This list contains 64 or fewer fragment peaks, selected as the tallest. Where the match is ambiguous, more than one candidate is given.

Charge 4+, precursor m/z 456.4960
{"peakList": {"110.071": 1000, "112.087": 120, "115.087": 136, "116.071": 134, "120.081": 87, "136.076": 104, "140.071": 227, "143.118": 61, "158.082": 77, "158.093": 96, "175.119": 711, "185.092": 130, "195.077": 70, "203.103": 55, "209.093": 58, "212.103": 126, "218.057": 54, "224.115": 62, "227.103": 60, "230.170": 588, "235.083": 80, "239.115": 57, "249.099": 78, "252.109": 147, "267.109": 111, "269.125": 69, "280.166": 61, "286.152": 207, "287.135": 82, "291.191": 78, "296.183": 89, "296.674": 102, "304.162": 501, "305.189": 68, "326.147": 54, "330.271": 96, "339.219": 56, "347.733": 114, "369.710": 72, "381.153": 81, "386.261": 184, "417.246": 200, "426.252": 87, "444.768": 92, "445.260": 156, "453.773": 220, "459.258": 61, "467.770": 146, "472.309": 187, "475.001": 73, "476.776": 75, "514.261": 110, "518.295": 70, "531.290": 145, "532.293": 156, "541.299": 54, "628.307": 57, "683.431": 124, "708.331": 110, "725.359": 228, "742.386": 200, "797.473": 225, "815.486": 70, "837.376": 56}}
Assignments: 175.119 [y1], 304.162 [y2], 417.246 [y3], 531.290 [y4], 742.386 [y6], 815.486 [b5], 476.776 [b6^2], 541.299 [b7^2], 158.093 [y1-NH3], 286.152 [y2-H2O], 287.135 [y2-NH3], 514.261 [y4-NH3], 628.307 [y5-NH3], 725.359 [y6-NH3], 683.431 [b4-H2O], 797.473 [b5-H2O], 467.770 [b6-H2O^2], 532.293 [b7-H2O^2], 203.103 [a2], 209.093 [int. EP-H2O], 212.103 [int. PN], 224.115 [int. NH-CO], 227.103 [int. EP], 239.115 [int. HE-CO], 249.099 [int. HE-H2O], 252.109 [int. NH], 267.109 [int. HE], 326.147 [int. PNN], 381.153 [int. NHE], 472.309 [int. K(tmt)N], 110.071 [Imm-H], 112.087 [Imm-R-NH3], 230.170 [tag ion]
Best hit: ETIK(tmt)NHEPNNLER, almost certain, 99%
PTMs: a TMT 6/10/11-plex tag on K4
Elemental formula: C74[13C]4H128N23[15N]O26
Precursor mass error: +0.7 ppm
Intensity explained: 67%
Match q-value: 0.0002
Source protein: UPF0389 protein CG9231 (CG9231, Q9VW12)
Location: 24-36
Measured neutral mass: 1821.955 Da
Residues the ladder does not order: E1-N5, P8-N9

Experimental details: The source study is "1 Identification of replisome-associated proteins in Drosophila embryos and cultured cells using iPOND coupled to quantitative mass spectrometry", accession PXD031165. Sample from Drosophila melanogaster. The sample: extract: iPOND streptavidin pull-down of EdU-labelled nascent chromatin; multiplexed conditions: EdU pulse and thymidine chase replicates. Peptides were generated by digestion with trypsin. The fragments were produced by HCD.